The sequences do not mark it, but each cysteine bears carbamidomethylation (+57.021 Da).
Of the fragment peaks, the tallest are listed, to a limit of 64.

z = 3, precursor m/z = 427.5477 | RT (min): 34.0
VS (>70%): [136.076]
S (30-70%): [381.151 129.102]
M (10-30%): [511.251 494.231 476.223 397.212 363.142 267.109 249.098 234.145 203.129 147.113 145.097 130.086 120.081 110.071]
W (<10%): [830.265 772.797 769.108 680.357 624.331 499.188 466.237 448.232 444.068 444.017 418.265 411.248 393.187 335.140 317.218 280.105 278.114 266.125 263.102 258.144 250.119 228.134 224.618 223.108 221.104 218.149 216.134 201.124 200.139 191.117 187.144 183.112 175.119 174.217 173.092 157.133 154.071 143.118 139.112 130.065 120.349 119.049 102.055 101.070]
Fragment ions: y1 = 147.113, y2 = 234.145, y3 = 397.212, y4 = 511.251, y5 = 624.331, b2 = 267.109, b3 = 381.151, b4 = 494.231, y1-H2O = 129.102, y1-NH3 = 130.086, y2-H2O = 216.134, b2-H2O = 249.098, b3-H2O = 363.142, b4-H2O = 476.223, a1 = 102.055, a4 = 466.237, int NL-CO = 200.139, int NL = 228.134, int NY-CO = 250.119, int NY = 278.114, imm H = 110.071, imm Y = 136.076
Matches:
#1 EHNLYLNYSK [0.99]
Monoisotopic mass: 1279.6197 Da
Intensity explained: 72%
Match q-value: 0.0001
Measured neutral mass: 1279.621 Da
Stretches of unproven order: E1-H2

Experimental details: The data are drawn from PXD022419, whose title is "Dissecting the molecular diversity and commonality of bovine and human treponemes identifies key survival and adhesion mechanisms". Conditions of this sample: material: cell pellet. Protein digestion was performed with trypsin. Mass spectrometer used: Q Exactive.